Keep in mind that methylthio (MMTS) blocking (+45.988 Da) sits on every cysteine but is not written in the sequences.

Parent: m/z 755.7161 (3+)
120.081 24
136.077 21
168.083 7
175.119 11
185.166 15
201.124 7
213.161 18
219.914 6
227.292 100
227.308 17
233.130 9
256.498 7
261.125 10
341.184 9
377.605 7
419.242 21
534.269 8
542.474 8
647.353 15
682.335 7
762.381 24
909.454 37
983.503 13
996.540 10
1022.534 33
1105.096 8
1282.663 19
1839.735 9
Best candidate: LVMNPGSVANPYLFDIDFPR
ID confidence: probable
Other possibilities: none close
Modified residues: none; Monoisotopic mass: 2264.1300 Da; Precursor error: -1.5 ppm; Share of listed intensity explained: 60%; Cleavages seen: 9 of 19; Observed mass: 2264.126 Da; Residues whose order the peaks leave open: L1-V2, M3-N10, P11-Y12, F18-P19
Fragment ions:
- 120.081: imm. F
- 136.077: imm. Y
- 175.119: y1
- 185.166: a2
- 213.161: b2
- 233.130: int PY-CO
- 261.125: int PY
- 341.184: int PGSV
- 419.242: y3
- 534.269: y4
- 647.353: y5
- 762.381: y6
- 909.454: y7
- 983.503: b10
- 1022.534: y8
- 1282.663: y10

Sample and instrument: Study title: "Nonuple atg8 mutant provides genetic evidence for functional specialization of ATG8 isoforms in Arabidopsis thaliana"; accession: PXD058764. The biological material was derived from Arabidopsis thaliana. Conditions of this sample: strain: Col-0; material: seedlings, 7-day-old; extract: streptavidin pull-down of biotinylated proteins, on-bead trypsin digest. Enzymatic digestion was performed using trypsin. Setup: Orbitrap Exploris 480, HCD.